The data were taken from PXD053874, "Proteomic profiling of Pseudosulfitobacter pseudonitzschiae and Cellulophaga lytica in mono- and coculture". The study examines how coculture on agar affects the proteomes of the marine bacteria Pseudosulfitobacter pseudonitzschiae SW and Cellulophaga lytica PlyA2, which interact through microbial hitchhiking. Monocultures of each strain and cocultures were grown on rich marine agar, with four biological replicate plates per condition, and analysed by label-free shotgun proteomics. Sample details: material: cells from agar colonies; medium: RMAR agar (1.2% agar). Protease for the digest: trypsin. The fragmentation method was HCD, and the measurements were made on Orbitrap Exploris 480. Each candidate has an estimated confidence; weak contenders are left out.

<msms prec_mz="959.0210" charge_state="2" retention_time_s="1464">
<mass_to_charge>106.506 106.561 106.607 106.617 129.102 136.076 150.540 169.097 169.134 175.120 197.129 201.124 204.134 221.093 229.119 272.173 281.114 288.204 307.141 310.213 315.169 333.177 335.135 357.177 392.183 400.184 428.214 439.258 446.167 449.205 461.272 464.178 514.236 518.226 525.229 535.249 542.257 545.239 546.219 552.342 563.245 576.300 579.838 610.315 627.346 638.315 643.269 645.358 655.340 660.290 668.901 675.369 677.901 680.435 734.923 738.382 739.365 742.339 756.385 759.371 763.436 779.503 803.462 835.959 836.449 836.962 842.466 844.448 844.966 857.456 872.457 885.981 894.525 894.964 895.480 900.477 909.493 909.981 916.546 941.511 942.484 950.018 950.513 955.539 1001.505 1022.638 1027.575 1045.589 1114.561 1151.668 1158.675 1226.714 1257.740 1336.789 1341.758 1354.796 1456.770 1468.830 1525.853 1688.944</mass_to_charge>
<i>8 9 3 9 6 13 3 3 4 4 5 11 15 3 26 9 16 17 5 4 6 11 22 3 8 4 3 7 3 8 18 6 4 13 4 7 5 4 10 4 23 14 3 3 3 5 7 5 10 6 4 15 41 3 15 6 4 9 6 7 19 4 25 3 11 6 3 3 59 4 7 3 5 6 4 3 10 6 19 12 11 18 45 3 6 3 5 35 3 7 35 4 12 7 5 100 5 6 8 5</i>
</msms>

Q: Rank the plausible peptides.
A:
- VEYGNPVIEIKVDKEGK (confidence 0.99)

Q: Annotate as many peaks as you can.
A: y1-18 = 129.102, imm(Y) = 136.076, internal PV-28 = 169.134, internal PV = 197.129, a2 = 201.124, y2 = 204.134, internal YG = 221.093, b2 = 229.119, internal PVI = 310.213, y3-18 = 315.169, y3 = 333.177, internal YGN = 335.135, b3 = 392.183, internal PVIE = 439.258, b4 = 449.205, y4 = 461.272, internal EYGN = 464.178, a5 = 535.249, b5-18 = 545.239, b5-17 = 546.219, internal PVIEI = 552.342, b5 = 563.245, y5 = 576.300, y10(2+) = 579.838, b6-17 = 643.269, b6 = 660.290, y12-18(2+) = 668.901, y6 = 675.369, y12(2+) = 677.901, internal PVIEIK = 680.435, y13(2+) = 734.923, b7-17 = 742.339, b7 = 759.371, y14(2+) = 763.436, y7 = 803.462, y15-18(2+) = 835.959, y15-17(2+) = 836.449, y15(2+) = 844.966, b15(2+) = 857.456, b8 = 872.457, y16-18(2+) = 900.477, y16(2+) = 909.493, y8 = 916.546, precursor-18(2+) = 950.018, precursor-17(2+) = 950.513, b9 = 1001.505, y9-18 = 1027.575, y9 = 1045.589, y10 = 1158.675, y11 = 1257.740, y12-18 = 1336.789, b12 = 1341.758, y12 = 1354.796, b13 = 1456.770, y13 = 1468.830, y14 = 1525.853, y15 = 1688.944

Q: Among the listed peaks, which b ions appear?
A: b2, b3, b4, b5, b6, b7, b8, b9, b12, b13 and b15.

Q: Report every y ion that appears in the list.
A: y2, y3, y4, y5, y6, y7, y8, y9, y10, y11, y12, y13, y14, y15 and y16.